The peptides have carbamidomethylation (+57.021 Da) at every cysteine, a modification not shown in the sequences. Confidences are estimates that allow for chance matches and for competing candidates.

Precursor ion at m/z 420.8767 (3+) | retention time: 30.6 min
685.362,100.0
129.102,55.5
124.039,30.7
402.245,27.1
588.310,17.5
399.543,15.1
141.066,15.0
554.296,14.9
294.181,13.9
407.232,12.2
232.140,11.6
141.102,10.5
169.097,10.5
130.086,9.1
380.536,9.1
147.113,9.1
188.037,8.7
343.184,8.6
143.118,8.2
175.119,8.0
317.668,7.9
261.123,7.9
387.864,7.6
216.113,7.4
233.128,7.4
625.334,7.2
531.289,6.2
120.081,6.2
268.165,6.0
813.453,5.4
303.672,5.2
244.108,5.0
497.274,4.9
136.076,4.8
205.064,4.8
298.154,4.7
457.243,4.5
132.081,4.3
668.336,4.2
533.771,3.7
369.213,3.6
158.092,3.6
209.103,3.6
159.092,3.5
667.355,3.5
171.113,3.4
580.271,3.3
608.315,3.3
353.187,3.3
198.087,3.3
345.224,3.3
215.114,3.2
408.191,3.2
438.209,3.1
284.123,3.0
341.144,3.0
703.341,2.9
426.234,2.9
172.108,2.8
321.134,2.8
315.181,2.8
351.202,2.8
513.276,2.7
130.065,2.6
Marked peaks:
  141.066 b2-CH4SO
  158.092 y1-NH3
  159.092 imm W
  175.119 y1
  198.087 b3-CH4SO
  205.064 b2
  215.114 y2-NH3
  232.140 y2
  284.123 int(PGE)
  341.144 int(PGEG)
  343.184 y7^2+
  345.224 y3
  399.543 prec-CH4SO^3+
  402.245 y4
  407.232 y8^2+
  513.276 y5-H2O
  531.289 y5
  588.310 y6
  667.355 y7-H2O
  668.336 y7-NH3
  685.362 y7
  813.453 y8
Best hit: GM(+15.99)GWKPGEGIGR
Probability correct: 0.99
Mods: oxidation on M2 | Chemical formula: C54H85N17O16S | Intensity explained: 45% | Source protein: G-patch domain and KOW motifs-containing protein (GPKOW, Q92917) | Taxon: Homo sapiens | Neutral mass: 1259.608 Da | Order taken from the database: G1-M2, G3-W4

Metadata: The biological material was derived from Homo sapiens. The sample: clinical group: histologically normal; time: fetal; material: ovary; extract: basic reversed-phase peptide fractionation; method: basic reversed-phase fractionation, LTQ Orbitrap Elite; fraction: 09. enzyme=trypsin. Spectra were acquired by HCD fragmentation.